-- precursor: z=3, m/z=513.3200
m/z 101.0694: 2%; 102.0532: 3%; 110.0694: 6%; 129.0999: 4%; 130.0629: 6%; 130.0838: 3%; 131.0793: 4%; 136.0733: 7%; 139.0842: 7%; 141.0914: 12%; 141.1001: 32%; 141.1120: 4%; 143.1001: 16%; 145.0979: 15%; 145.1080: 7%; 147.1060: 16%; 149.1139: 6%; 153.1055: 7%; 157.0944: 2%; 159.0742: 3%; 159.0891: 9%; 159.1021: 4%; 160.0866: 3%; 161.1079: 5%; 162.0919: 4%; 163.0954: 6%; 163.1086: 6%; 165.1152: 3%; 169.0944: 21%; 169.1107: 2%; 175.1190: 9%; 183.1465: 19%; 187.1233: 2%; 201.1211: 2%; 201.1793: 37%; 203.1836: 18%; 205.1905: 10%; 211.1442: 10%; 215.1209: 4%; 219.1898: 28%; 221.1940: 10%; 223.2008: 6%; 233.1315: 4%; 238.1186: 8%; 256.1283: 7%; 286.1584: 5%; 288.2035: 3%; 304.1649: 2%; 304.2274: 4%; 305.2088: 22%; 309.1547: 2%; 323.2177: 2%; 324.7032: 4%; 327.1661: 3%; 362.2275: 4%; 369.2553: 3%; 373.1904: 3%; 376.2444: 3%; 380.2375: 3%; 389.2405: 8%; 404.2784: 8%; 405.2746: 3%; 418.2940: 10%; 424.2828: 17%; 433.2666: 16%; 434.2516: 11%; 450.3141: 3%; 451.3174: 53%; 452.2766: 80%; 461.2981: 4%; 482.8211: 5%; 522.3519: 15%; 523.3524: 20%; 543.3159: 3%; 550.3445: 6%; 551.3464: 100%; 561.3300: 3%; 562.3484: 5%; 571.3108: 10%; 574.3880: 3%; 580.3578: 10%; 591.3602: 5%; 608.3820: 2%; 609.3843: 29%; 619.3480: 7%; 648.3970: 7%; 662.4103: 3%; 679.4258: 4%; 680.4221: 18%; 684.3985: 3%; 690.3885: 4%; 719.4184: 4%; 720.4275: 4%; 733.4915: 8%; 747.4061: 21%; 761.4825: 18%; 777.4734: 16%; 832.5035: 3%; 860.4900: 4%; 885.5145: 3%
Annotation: 238.1186 PAS-H2O internal, 256.1283 PAS internal, 305.2088 cleaved tag, 327.1661 PASA internal, 380.2375 y5-H2O^2+, 389.2405 y5^2+, 424.2828 a1, 451.3174 y1, 452.2766 b1, 522.3519 y2, 523.3524 a2, 551.3464 b2, 609.3843 y3, 648.3970 b3, 662.4103 y4-H2O, 680.4221 y4, 733.4915 a4, 761.4825 b4, 777.4734 y5
Assignment: (+304.21)-FVPLPASAK(+304.21)
Probability: 0.99
Chemical formula: C59[13C]14H120N16[15N]2O17; Calculated mass: 1536.9489 Da; Precursor error: -7.0 ppm; Cleavages seen: 8 of 8; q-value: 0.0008; From protein: Tapasin (TAPBP, O15533); Species: Homo sapiens; Precursor neutral mass: 1536.938 Da; Order taken from the database: none

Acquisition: The sample derives from Homo sapiens. The sample: material: uterosacral ligament connective tissue. Protein digestion was performed with trypsin. Note that the instrument was Q Exactive.